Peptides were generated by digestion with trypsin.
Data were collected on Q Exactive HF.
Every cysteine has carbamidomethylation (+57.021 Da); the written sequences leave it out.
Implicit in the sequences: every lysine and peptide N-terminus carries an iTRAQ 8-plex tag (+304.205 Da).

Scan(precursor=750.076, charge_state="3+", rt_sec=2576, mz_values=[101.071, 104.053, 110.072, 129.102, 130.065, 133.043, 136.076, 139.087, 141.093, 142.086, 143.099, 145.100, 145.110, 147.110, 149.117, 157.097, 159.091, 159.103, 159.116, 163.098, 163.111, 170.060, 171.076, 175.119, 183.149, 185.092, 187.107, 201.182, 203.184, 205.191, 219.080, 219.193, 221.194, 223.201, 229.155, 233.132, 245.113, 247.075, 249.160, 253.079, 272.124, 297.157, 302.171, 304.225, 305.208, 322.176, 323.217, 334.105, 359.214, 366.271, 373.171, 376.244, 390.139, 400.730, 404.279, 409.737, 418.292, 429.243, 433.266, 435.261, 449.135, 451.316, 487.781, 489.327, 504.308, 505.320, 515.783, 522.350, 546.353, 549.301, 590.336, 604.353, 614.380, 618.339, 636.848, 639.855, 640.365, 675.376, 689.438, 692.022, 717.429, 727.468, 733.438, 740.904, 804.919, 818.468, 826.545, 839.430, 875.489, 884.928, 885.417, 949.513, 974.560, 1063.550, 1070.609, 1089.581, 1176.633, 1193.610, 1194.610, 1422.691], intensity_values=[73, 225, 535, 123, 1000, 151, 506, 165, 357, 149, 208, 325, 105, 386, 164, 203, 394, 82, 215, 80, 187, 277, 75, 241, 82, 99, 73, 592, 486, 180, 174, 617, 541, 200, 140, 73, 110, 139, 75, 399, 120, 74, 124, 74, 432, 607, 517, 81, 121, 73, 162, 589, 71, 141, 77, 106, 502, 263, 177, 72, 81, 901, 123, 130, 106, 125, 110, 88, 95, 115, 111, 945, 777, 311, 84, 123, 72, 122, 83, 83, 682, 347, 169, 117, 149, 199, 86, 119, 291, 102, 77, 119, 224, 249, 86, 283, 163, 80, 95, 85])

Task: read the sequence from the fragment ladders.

In neutral form, the 3+ precursor at m/z 750.076 has a mass of 2247.206 Da.

From a start of water plus a proton (19.018), the y ions read from the C-terminal end:
y1 451.316: +432.298 = K(+304.21)
y2 614.380: +163.064 = Y
y3 727.468: +113.088 = L/I
y4 826.545: +99.077 = V
MH+ exceeds the last y ion by 1421.67, corresponding to an unassigned stretch

b ions in order from the N-terminus, measured from a proton (1.007):
b1 376.244: +375.237 = A with the terminal +304.21
b2 433.266: +57.022 = G
b3 504.308: +71.042 = A
b4 618.339: +114.031 = N
b6 818.468: +200.129 = possibly L/I + S, or T + V
b7 875.489: +57.021 = G
b8 974.560: +99.071 = V
b9 1089.581: +115.021 = D
b ion 1422.691: +333.110 = possibly M(+15.99) + W

That gives AGAN[200.129]GVD[333.110]VLYK; these steps do not settle the rest. Mass does not tell L from I, so L stands for either.

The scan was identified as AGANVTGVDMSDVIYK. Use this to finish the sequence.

200.129: VT, 200.116 by calculation
333.110: MSD, 333.099 by calculation
Whole peptide: calculated 2247.203 Da, measured 2247.206.

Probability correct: 0.99
What each peak is: 451.316 y(1) +K; 614.380 y(2) +Y; 727.468 y(3) +I; 826.545 y(4) +V; 376.244 b(1) +A; 433.266 b(2) +G; 504.308 b(3) +A; 618.339 b(4) +N; 717.429 b(5) +V; 818.468 b(6) +T; 875.489 b(7) +G; 974.560 b(8) +V; 1089.581 b(9) +D; 1422.691 b(12) +MSD; 272.124 internal GVD; 334.105 internal DMS; 373.171 internal TGVD; 449.135 internal DMSD; 104.053 immonium M; 136.076 immonium Y